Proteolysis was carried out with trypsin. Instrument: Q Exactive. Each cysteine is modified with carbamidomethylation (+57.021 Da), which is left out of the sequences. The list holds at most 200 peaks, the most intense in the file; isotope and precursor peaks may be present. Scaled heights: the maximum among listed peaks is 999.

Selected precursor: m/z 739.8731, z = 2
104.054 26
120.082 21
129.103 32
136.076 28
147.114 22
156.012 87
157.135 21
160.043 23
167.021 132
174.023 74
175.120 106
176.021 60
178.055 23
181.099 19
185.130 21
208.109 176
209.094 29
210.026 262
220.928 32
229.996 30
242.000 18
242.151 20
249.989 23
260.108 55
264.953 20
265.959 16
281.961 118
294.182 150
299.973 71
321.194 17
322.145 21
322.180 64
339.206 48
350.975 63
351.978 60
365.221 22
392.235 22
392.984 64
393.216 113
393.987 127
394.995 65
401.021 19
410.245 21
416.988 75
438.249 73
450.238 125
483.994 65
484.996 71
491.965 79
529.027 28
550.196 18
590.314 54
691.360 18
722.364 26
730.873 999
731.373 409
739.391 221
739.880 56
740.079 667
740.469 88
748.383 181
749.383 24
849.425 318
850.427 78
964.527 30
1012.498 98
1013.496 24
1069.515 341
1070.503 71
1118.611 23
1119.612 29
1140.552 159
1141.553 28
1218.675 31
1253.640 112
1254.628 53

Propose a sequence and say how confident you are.
QPLAGYTGTCAALR [99%]

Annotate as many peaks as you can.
{"175.120": "y1+ +R", "590.314": "y5+", "691.360": "y6+ +T", "748.383": "y7+ +G", "849.425": "y8+ +T", "1012.498": "y9+ +Y", "1069.515": "y10+ +G", "1140.552": "y11+ +A", "1253.640": "y12+ +L", "339.206": "b3+ +QPL", "410.245": "b4+ +A", "208.109": "b2-H2O+", "209.094": "b2-NH3+", "321.194": "b3-H2O+", "322.180": "b3-NH3+", "392.235": "b4-H2O+", "393.216": "b4-NH3+", "450.238": "b5-NH3+", "730.873": "p-H2O++", "739.880": "p++", "157.135": "LA-CO internal", "185.130": "LA internal", "242.151": "LAG internal", "322.145": "GYT internal", "136.076": "imm. Y", "731.373": "p-H2O++ 13C", "749.383": "y7+ 13C", "850.427": "y8+ 13C", "1013.496": "y9+ 13C", "1141.553": "y11+ 13C"}

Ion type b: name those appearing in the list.
b3 and b4.